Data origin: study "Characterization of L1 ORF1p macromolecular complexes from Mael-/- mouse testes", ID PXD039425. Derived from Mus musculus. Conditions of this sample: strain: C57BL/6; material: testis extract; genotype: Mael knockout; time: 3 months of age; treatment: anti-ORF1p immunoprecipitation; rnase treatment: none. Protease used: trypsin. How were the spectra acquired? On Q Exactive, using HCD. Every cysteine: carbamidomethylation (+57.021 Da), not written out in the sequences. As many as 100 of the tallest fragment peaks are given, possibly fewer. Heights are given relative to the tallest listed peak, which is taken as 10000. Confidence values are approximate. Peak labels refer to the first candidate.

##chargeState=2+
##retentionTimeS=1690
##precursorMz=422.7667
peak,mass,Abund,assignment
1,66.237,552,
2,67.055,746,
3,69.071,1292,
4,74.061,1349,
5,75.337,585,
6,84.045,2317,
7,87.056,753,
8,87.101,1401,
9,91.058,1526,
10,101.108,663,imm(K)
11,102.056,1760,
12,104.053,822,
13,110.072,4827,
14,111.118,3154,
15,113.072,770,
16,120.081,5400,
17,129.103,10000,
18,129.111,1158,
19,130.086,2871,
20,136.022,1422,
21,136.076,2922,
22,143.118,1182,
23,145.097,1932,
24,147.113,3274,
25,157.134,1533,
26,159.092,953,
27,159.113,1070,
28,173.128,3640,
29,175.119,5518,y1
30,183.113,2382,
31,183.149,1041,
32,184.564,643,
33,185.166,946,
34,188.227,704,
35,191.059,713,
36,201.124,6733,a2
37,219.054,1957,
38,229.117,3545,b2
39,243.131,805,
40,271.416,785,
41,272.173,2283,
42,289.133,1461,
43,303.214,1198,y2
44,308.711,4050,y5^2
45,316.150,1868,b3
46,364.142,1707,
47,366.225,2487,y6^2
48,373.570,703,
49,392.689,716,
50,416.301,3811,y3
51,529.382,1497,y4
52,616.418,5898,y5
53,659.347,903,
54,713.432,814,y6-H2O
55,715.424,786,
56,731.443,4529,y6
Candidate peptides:
1. LDSLLKR (very strong, 99%)
Formula: C37H69N11O11 | Share of listed intensity explained: 35%